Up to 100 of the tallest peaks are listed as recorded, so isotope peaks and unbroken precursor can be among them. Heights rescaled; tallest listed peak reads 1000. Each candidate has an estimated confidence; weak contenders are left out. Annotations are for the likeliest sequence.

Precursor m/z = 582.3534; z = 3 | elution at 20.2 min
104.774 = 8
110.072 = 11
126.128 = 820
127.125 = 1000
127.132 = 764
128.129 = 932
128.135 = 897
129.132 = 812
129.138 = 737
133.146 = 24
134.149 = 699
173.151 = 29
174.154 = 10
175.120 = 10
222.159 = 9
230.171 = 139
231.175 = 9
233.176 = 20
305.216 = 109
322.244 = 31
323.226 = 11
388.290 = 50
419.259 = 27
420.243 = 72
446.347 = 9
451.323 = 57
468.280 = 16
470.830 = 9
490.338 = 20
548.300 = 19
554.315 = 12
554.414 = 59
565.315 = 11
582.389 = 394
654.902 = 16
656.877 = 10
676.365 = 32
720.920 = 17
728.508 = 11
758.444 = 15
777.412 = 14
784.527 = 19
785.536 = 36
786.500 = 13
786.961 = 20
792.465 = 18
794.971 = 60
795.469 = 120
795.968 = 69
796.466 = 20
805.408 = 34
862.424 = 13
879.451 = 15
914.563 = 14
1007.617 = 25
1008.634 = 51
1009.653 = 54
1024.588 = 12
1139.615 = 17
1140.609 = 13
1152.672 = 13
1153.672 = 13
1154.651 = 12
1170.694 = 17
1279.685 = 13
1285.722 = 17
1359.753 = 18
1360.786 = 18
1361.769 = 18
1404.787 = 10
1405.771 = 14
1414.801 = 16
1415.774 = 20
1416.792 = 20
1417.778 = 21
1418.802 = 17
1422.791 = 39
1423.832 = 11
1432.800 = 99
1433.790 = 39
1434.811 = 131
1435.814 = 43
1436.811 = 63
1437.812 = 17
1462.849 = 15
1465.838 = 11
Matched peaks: reporter ion = 126.13, reporter ion = 127.13, reporter ion = 127.13, reporter ion = 128.13, reporter ion = 128.14, reporter ion = 129.13, reporter ion = 129.14, reporter ion = 133.15, reporter ion = 134.15, tag ion = 305.22, b1 = 420.24, y1 = 451.32, y3++ = 470.83, b2 = 548.30, y6-NH3++ = 654.90, b3 = 676.37, a4 = 777.41, b4 = 805.41, b5 = 862.42
Best hit: (tmtpro)-DQQEGK(tmtpro)K(tmtpro)
Probability correct: 90%
Mods: a TMTpro tag on the N-terminus, a TMTpro tag on K6 and a TMTpro tag on K7
Formula: C57[13C]21H132N14[15N]6O23
Precursor error: +4.7 ppm
Intensity explained: 76%
Source protein: ATP-dependent RNA helicase DDX1 (Ddx1, Q91VR5)
Location: 70-76
Protein's organism: Mus musculus
Neutral mass: 1744.038 Da
Residues the ladder does not order: none

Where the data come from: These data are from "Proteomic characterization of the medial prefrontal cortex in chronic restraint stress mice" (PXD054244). The sample was sourced from Mus musculus. Sample details: material: medial prefrontal cortex. Digestion enzyme: trypsin. The instrument was Orbitrap Fusion Lumos.